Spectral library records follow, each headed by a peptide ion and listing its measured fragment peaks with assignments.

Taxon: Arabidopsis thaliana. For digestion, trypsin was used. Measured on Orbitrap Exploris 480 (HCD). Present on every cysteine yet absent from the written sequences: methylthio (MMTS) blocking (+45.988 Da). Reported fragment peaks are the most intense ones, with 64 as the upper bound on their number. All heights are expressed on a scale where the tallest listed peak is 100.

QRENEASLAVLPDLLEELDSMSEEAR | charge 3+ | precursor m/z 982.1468
• [157.048,4.5]
• [166.664,4.9]
• [175.119,7.0] "y1+"
• [185.905,5.1]
• [202.535,5.7]
• [213.088,12.6] "internal PD"
• [227.293,100.0]
• [227.308,10.9]
• [241.199,4.1]
• [246.158,8.6] "y2+"
• [260.096,4.8]
• [284.199,5.9] "internal LAV"
• [313.636,5.2]
• [326.173,14.6] "internal LPD"
• [354.251,5.3]
• [364.544,5.3]
• [439.255,7.3] "internal LPDL"
• [441.727,6.2]
• [455.723,8.6] "b8-H2O++"
• [456.226,14.4]
• [464.727,11.7] "b8++"
• [470.535,4.9]
• [491.735,5.8] "b9-NH3++"
• [500.249,17.7] "b9++"
• [550.286,8.8]
• [571.675,5.5]
• [591.275,12.2] "y5+"
• [669.862,5.6]
• [797.361,6.9] "b7-H2O+"
• [809.350,19.2] "y7+"
• [924.374,24.5] "y8+"
• [928.460,7.1] "b8+"
• [948.007,6.0]
• [999.488,23.8] "b9+"
• [1037.466,10.9] "y9+"
• [1098.557,33.7] "b10+"
• [1166.501,11.5] "y10+"
• [1183.646,7.8] "a11+"
• [1211.639,34.3] "b11+"
• [1295.549,21.9] "y11+"
• [1408.630,17.1] "y12+"
• [1480.062,6.7]
• [1552.084,5.9]
• [1733.796,31.8] "y15+"
Match probability: 99%